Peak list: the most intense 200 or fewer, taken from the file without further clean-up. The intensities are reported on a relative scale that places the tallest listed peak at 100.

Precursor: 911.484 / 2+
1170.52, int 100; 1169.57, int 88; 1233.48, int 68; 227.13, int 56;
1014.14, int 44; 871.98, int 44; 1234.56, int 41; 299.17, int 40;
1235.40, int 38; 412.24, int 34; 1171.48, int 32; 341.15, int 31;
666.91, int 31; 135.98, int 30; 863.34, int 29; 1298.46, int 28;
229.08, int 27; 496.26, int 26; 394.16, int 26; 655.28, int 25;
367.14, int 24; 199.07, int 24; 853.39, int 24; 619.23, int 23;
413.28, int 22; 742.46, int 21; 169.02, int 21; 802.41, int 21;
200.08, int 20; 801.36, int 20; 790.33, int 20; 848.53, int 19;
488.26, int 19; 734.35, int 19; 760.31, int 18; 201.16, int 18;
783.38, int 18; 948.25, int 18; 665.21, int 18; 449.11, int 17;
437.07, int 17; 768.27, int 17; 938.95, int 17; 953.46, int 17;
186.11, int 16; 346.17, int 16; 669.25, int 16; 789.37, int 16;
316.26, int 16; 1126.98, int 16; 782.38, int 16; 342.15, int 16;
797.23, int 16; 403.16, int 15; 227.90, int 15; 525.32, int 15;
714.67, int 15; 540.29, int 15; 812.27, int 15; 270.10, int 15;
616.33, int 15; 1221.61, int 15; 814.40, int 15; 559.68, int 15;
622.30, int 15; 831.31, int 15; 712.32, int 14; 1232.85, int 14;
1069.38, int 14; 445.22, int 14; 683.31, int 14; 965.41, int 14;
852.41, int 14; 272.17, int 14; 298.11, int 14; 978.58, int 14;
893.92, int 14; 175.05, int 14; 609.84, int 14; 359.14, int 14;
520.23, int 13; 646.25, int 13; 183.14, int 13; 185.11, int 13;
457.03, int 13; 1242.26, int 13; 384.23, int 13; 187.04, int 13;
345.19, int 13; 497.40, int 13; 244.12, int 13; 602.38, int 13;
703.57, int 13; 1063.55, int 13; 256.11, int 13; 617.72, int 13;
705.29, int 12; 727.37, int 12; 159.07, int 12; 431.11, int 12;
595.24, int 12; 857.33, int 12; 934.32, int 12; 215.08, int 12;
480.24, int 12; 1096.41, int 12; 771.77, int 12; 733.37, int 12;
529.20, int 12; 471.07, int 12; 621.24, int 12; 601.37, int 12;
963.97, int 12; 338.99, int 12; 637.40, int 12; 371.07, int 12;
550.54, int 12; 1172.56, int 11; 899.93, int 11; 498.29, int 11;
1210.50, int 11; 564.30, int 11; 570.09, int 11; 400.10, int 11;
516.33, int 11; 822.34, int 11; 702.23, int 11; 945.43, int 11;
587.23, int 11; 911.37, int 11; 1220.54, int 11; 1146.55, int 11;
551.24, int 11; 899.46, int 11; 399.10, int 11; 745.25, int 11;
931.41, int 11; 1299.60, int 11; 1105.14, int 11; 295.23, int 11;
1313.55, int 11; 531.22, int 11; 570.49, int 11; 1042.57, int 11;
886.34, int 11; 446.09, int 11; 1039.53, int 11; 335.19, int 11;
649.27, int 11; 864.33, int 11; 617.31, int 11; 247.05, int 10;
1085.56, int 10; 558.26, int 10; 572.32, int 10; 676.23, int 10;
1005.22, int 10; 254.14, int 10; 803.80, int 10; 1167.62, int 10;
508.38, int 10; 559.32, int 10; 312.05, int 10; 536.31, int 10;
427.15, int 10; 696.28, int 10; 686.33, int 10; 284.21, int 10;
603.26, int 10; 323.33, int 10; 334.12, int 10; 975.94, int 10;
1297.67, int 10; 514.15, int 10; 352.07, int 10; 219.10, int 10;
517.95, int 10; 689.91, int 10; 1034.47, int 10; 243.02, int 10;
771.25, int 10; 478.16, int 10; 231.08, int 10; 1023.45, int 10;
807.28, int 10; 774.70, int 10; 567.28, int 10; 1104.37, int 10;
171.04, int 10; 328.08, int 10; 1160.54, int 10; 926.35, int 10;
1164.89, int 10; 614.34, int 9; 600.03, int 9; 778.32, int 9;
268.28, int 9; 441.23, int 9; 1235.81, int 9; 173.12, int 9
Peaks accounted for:
175.05,y1
199.07,a2
227.13,b2
270.10,a3
298.11,b3
394.16,b4-18
412.24,b4
508.38,b5-17
525.32,b5
564.30,y4
622.30,b6
782.38,y6
853.39,y7
1297.67,y11
Proposed peptide: LLANIPTM[+15.9949]VAAFELM[+15.9949]R
Estimated confidence: 0.90
Other possibilities: none
Matched intensity: 9%
Backbone bonds with an ion: 9 of 15
Species: Trichodesmium erythraeum
Precursor neutral mass: 1820.953 Da
Stretches of unproven order: T7-V9, A11-F12, E13-M15

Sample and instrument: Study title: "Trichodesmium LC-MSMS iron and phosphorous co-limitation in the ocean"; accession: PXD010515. Organism(s): Trichodesmium erythraeum IMS101. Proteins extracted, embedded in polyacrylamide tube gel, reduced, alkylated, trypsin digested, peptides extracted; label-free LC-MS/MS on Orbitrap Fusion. Conditions of this sample: strain: IMS101. Proteins were cut into peptides with trypsin. Acquired on Orbitrap Fusion. Fragment tolerance: 0.5 m/z.